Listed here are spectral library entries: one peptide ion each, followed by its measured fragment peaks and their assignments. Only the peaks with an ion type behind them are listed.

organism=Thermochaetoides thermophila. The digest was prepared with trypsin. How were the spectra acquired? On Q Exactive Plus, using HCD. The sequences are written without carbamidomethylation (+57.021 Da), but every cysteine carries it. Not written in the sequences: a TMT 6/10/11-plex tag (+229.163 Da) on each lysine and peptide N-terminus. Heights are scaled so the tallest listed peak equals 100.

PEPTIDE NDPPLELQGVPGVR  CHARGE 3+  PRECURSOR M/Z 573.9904
101.07, 2 "immonium Q"
102.05, 8 "immonium E"
155.08, 2 "internal PG"
158.09, 2 "y1-NH3"
175.12, 13 "y1"
186.09, 4 "internal QG"
197.13, 3 "internal VP"
214.63, 10 "y4^2+"
230.17, 5 "intact tag"
242.15, 9 "internal LQ"
254.15, 4 "internal GVP"
257.16, 2 "y2-NH3"
285.16, 2 "internal QGV"
299.17, 4 "internal LQG"
331.21, 4 "y3"
340.19, 4 "internal PLE"
344.21, 5 "b1"
411.23, 24 "y4-NH3"
428.26, 65 "y4"
437.24, 6 "internal PPLE"
459.24, 100 "b2"
527.33, 10 "y5"
556.29, 76 "b3"
584.35, 98 "y6"
653.34, 3 "b4"
695.38, 16 "y7-NH3"
712.41, 56 "y7"
738.43, 9 "a5"
766.43, 39 "b5"
825.49, 25 "y8"
867.48, 7 "a6"
895.47, 69 "b6"
936.53, 4 "y9-H2O"
954.54, 11 "y9"
1008.56, 10 "b7"
1067.62, 2 "y10"
Confidence: high

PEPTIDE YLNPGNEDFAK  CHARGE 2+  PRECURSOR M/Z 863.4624
230.17, 75 "intact tag"
269.12, 3 "internal NPG"
365.24, 25 "a1"
376.27, 34 "y1"
393.23, 69 "b1"
447.31, 20 "y2"
478.32, 12 "a2"
506.32, 53 "b2"
513.19, 6 "internal PGNED"
553.79, 8 "y8^2+"
592.36, 19 "a3"
594.38, 53 "y3"
620.36, 100 "b3"
709.41, 16 "y4"
717.41, 4 "b4"
774.44, 6 "b5"
820.43, 3 "y5-H2O"
838.45, 9 "y5"
854.46, 7 "p-H2O^2+"
854.95, 37 "p-NH3^2+"
888.47, 6 "b6"
1009.51, 15 "y7"
1017.52, 7 "b7"
1088.56, 5 "y8-H2O"
1106.57, 100 "y8"
1132.55, 27 "b8"
1203.58, 5 "y9-NH3"
1204.58, 5 "y9-NH3 isotope"
1220.61, 23 "y9"
1279.62, 6 "b9"
1333.69, 16 "y10"
1350.65, 6 "b10"
Confidence: high

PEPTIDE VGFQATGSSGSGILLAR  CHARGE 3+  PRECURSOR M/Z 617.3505
120.08, 43 "immonium F"
175.12, 67 "y1"
230.11, 32 "internal ATG"
230.17, 76 "intact tag"
359.24, 25 "y3"
386.26, 26 "b2"
472.32, 34 "y4"
533.33, 78 "b3"
642.43, 45 "y6"
661.39, 100 "b4"
729.46, 31 "y7"
732.42, 72 "b5"
786.48, 90 "y8"
833.47, 24 "b6"
873.51, 54 "y9"
890.49, 25 "b7"
960.55, 34 "y10"
1017.57, 57 "y11"
1118.61, 18 "y12"
Confidence: high

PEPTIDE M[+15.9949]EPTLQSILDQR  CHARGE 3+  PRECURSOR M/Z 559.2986
101.07, 11 "immonium Q"
175.12, 33 "y1"
230.17, 46 "intact tag"
286.15, 10 "y2-NH3"
303.18, 100 "y2"
329.18, 13 "internal LQS"
418.20, 21 "y3"
442.25, 10 "b2-CH4SO"
506.25, 42 "b2"
531.29, 58 "y4"
640.35, 23 "b4-CH4SO"
644.37, 24 "y5"
676.36, 10 "a4"
686.34, 50 "b4-H2O"
704.35, 81 "b4"
713.39, 10 "y6-H2O"
731.40, 86 "y6"
753.43, 16 "b5-CH4SO"
817.43, 40 "b5"
841.45, 13 "y7-H2O"
842.43, 27 "y7-NH3"
859.46, 38 "y7"
1014.51, 10 "b7-H2O"
Confidence: high